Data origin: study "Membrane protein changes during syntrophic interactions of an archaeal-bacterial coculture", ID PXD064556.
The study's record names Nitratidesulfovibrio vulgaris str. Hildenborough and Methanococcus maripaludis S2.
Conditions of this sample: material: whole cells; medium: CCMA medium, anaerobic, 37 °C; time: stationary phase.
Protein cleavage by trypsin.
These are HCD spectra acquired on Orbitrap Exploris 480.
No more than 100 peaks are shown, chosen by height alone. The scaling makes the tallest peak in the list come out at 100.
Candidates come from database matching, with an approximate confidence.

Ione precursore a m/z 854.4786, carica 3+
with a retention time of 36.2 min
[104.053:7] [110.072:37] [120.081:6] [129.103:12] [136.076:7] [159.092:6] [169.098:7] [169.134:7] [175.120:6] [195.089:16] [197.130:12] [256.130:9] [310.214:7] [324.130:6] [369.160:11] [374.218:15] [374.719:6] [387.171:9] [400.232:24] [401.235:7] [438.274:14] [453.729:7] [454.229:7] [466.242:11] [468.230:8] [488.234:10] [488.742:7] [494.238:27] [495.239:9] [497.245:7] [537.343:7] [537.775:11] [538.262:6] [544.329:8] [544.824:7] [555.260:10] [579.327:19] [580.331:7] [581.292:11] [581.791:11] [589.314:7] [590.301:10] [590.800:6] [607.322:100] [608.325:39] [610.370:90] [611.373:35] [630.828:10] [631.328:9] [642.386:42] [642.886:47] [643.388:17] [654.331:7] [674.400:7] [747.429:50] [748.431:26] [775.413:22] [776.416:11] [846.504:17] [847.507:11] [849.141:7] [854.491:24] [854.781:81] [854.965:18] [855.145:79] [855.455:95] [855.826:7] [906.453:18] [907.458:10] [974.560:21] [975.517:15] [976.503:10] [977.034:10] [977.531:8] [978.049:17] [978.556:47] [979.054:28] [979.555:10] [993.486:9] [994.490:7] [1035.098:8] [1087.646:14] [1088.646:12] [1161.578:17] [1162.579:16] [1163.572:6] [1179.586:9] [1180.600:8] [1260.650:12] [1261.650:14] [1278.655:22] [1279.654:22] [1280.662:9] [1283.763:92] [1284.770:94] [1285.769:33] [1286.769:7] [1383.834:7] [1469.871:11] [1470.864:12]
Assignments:
175.120: y1+
400.232: y4+
610.370: y6+
747.429: y7+
374.218: y7++
846.504: y8+
974.560: y9+
1087.646: y10+
544.329: y10++
1283.763: y12+
642.386: y12++
1469.871: y14+
978.049: y19++
195.089: b2+
324.130: b3+
494.238: b5+
607.322: b6+
775.413: b8+
906.453: b9+
453.729: b9++
993.486: b10+
497.245: b10++
1179.586: b12+
590.301: b12++
1278.655: b13+
589.314: b6-H2O+
537.775: b11-H2O++
1161.578: b12-H2O+
581.292: b12-H2O++
1260.650: b13-H2O+
630.828: b13-H2O++
466.242: a5+
579.327: a6+
169.098: int PA
169.134: int VP-CO
197.130: int VP
310.214: int PVL
387.171: int PAMS
438.274: int PVLQ
537.343: int PVLQV
674.400: int PVLQVH
104.053: imm M
110.072: imm H
374.719: y7++ isotope
401.235: y4+ isotope
454.229: b9++ isotope
495.239: b5+ isotope
580.331: a6+ isotope
581.791: b12-H2O++ isotope
590.800: b12++ isotope
608.325: b6+ isotope
611.373: y6+ isotope
631.328: b13-H2O++ isotope
642.886: y12++ isotope
643.388: y12++ 2nd isotope
748.431: y7+ isotope
776.416: b8+ isotope
847.507: y8+ isotope
907.458: b9+ isotope
994.490: b10+ isotope
1088.646: y10+ isotope
1162.579: b12-H2O+ isotope
1180.600: b12+ isotope
1261.650: b13-H2O+ isotope
1279.654: b13+ isotope
1280.662: b13+ 2nd isotope
1284.770: y12+ isotope
1285.769: y12+ 2nd isotope
1286.769: y12+ 3rd isotope
1470.864: y14+ isotope
Suggested sequence: HGEGLLPAMSVSVPVLQVHPLPAGR (near certain)
Error: +7.5 ppm | Matched intensity: 71% | Bonds covered: 17 of 24 | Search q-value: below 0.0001 | Source protein: Alanine racemase (alr, Q72DH4) | Position in protein: 238-262 | Organism: Nitratidesulfovibrio vulgaris | Order taken from the database: H1-G2, G4-L5, P7-A8, P14-V15, P20-L21, P22-G24